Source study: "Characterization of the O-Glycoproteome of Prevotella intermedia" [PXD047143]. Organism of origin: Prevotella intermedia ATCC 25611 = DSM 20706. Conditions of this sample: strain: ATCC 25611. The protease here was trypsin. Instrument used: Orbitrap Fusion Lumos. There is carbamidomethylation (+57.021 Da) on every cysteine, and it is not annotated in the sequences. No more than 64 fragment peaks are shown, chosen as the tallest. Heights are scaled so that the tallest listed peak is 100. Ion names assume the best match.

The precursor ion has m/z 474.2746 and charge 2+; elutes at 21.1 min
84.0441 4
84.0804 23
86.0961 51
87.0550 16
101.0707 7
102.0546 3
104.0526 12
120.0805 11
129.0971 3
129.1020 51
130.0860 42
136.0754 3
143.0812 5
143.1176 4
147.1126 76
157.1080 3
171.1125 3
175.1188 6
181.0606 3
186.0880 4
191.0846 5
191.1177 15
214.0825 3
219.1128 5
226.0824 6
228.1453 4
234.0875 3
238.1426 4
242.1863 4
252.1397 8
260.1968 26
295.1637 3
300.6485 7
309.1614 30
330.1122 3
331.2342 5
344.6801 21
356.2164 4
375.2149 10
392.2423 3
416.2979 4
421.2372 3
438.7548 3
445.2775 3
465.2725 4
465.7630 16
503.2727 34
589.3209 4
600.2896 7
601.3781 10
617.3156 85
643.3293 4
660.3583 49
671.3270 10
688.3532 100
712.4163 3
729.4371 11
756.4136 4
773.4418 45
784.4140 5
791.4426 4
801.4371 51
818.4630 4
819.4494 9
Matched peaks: 147.1126: y1 +K | 260.1968: y2 +L | 331.2342: y3 +A | 445.2775: y4 +N | 791.4426: y7 +AFQ | 228.1453: b2 +RA | 375.2149: b3 +F | 503.2727: b4 +Q | 252.1397: b4²⁺ | 617.3156: b5 +N | 309.1614: b5²⁺ | 688.3532: b6 +A | 344.6801: b6²⁺ | 801.4371: b7 +L | 129.1020: y1-H2O | 130.0860: y1-NH3 | 242.1863: y2-H2O | 600.2896: b5-NH3 | 300.6485: b5-NH3²⁺ | 671.3270: b6-NH3 | 784.4140: b7-NH3 | 589.3209: a5 | 660.3583: a6 | 773.4418: a7 | 465.2725: parent-H2O²⁺ | 465.7630: parent-NH3²⁺ | 186.0880: internal NA | 191.1177: internal AF-CO | 219.1128: internal AF | 84.0441: Imm-Q-NH3 | 84.0804: Imm-K-NH3 | 86.0961: Imm-L/I | 87.0550: Imm-N | 101.0707: Imm-Q | 120.0805: Imm-F
Putative IDs: {"RAFQNALK": "99%"}
From protein: Sec translocon accessory complex subunit YajC (yajC, A0A1P8JK14); Protein positions: 48-55; Taxon: Prevotella intermedia; Specificity: one end was not made by the enzyme; Residues the ladder does not order: none